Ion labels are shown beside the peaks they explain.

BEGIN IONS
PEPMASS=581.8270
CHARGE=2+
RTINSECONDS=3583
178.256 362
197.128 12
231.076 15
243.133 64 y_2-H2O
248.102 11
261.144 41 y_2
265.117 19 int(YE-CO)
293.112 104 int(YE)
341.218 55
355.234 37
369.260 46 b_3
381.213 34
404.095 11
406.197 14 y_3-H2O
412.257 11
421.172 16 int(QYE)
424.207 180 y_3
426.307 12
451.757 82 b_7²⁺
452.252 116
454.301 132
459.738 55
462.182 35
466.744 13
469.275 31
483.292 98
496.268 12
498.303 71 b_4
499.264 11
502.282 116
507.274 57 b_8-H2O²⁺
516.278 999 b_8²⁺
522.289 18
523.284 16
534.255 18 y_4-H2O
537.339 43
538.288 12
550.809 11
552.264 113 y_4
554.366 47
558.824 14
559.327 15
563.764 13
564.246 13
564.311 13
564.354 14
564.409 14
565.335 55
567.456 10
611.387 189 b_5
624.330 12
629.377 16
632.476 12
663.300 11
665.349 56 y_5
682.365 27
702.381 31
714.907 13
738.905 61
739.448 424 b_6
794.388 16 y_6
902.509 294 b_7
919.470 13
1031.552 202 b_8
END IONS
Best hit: RLVEIQYEL
Est. probability: 0.99
Elemental formula: C53H87N13O16
Matched intensity: 64%
Bonds covered: 6 of 8
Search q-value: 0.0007
Organism: Homo sapiens
Order not fixed by the main ion series: R1-V3

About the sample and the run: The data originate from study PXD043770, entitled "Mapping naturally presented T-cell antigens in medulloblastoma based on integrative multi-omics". This one is from Homo sapiens. Recorded for this sample: material: brain tumor tissue; clinical group: medulloblastoma; extract: HLA class I immunoprecipitation (W6/32). Prep note: protease digestion skipped. Fragmentation was carried out by CID, with Orbitrap Fusion Lumos as the instrument.